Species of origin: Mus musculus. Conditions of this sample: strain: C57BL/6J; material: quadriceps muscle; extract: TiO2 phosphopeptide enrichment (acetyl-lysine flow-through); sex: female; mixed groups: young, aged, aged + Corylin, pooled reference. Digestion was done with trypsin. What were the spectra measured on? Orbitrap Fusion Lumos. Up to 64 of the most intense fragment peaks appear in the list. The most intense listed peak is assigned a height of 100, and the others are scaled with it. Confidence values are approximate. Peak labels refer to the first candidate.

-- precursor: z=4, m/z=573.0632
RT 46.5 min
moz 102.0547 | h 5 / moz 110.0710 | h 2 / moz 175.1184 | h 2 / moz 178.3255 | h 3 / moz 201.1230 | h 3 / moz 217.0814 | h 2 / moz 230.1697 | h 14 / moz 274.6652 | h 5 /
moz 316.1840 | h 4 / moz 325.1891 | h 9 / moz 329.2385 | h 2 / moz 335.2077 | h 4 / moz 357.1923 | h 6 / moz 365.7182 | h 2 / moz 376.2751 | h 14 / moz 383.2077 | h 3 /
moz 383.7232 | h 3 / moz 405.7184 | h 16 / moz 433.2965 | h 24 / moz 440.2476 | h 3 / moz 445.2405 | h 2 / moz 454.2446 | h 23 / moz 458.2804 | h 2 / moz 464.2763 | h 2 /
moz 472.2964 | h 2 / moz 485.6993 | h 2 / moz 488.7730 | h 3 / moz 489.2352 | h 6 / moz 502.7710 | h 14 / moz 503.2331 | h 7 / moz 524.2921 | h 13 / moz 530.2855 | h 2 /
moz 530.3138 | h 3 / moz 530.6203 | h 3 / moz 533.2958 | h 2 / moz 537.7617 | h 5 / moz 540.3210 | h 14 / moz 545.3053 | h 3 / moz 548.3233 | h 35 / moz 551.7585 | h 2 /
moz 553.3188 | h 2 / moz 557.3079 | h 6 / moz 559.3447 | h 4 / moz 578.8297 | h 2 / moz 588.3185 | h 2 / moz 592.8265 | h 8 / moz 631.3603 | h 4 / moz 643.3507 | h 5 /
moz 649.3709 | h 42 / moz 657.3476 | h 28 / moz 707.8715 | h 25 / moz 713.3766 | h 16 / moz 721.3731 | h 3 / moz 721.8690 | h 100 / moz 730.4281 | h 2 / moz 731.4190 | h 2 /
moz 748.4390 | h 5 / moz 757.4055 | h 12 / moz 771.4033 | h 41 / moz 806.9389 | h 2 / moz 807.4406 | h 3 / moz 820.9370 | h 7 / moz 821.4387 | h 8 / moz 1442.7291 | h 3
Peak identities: 102.05 Imm-E, 201.12 internal-VT, 217.08 internal-TN(+0.98), 230.17 whole tag, 274.67 y3²⁺, 316.18 y4-H2O²⁺, 325.19 y4²⁺, 329.24 b1, 365.72 y5-H2O²⁺, 376.28 y1, 433.30 y2, 458.28 b2, 464.28 b6²⁺, 530.31 y3-H2O, 548.32 y3, 557.31 b8²⁺, 592.83 b9²⁺, 631.36 y4-H2O, 649.37 y4, 657.35 b10²⁺, 721.87 b11²⁺, 730.43 y5-H2O, 731.42 y5-NH3, 748.44 y5, 771.40 b12²⁺, 820.94 b13²⁺, 821.44 b13²⁺ M+1, 1442.73 b11
First choice: (+229.16)-VEVVRDGEAEEVVTN(+0.98)GK(+229.16)
ID confidence: 0.99
Chemical formula: C92[13C]8H167N23[15N]2O35 | Mass error: -1.2 ppm | Matched intensity: 63% | Cleavages seen: 12 of 16 | Organism: Mus musculus | Order not shown by the fragments: V3-D6, G7-E8